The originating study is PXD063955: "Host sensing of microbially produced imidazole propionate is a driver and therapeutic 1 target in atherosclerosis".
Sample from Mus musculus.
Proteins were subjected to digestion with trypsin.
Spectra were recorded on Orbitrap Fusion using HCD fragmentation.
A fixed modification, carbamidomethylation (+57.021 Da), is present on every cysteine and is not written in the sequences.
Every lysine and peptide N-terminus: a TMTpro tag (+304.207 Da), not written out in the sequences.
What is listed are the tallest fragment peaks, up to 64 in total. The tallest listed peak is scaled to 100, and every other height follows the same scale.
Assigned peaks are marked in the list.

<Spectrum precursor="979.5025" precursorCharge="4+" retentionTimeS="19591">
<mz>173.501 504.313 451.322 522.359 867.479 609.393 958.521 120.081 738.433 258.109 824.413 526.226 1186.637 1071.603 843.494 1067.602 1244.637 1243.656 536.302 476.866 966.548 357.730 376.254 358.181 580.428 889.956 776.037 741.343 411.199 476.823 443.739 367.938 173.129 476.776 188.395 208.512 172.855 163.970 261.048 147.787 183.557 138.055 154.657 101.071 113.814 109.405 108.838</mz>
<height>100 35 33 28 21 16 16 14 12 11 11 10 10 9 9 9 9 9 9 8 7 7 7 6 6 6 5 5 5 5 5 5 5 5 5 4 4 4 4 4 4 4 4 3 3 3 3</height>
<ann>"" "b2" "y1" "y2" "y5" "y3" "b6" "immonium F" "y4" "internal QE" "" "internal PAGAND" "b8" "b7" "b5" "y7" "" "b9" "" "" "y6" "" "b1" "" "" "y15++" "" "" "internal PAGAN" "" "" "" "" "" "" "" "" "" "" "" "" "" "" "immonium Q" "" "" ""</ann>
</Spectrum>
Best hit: AQPLEDLDGFQELFQTPAGANDSVTVEESAK
Conf.: very strong
Also possible: nothing close
Modifications: only the fixed ones | Intensity explained: 53% | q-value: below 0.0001 | Source protein: Proliferation marker protein Ki-67 (Mki67, E9PVX6) | Residues: 1320-1350 | Species: Mus musculus | Observed mass: 3913.981 Da | Residues whose order the peaks leave open: P3-E5, F10-T16, P17-V24